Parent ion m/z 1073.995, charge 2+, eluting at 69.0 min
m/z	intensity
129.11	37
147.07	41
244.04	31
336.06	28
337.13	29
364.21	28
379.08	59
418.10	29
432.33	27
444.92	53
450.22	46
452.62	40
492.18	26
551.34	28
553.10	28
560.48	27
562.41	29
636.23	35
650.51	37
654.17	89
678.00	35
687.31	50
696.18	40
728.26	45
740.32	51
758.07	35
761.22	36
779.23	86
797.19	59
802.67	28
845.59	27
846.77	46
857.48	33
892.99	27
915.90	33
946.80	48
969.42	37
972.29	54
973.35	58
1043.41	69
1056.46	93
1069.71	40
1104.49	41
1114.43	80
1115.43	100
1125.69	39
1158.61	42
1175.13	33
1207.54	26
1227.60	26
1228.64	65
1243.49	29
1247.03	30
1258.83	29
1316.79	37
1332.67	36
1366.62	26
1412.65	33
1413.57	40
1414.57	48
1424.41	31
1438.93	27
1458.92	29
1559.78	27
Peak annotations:
| m/z | ion |
|---|---|
| 129.11 | y1-H2O |
| 147.07 | y1 |
| 654.17 | y6 |
| 972.29 | y9 |
| 1043.41 | y10 |
| 1104.49 | b11 |
| 1114.43 | y11 |
| 1227.60 | y12 |
| 1412.65 | y14 |
| 1559.78 | y15 |
Rank 1: GNSSQNFGQLAAGFNSDFSAK (confidence 99%)
Modifications: none; Formula: C92H135N27O33; Calculated mass: 2145.9716 Da; Intensity explained: 19%; Backbone bonds with an ion: 8 of 20; Order taken from the database: G1-N6, G8-Q9, G13-N15, S16-A20

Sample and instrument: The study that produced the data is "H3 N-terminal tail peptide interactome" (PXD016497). The sample was obtained from Xenopus laevis. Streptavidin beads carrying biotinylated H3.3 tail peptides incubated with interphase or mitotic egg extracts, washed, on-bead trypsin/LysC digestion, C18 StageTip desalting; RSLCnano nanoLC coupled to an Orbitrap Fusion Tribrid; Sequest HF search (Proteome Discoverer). The sample: material: egg extract; extract: biotinylated H3.3 N-terminal tail peptide pull-down, streptavidin beads. Digestion of the proteins employed trypsin. The data were collected using HCD fragmentation. Fragment m/z values are accurate only to about 0.5.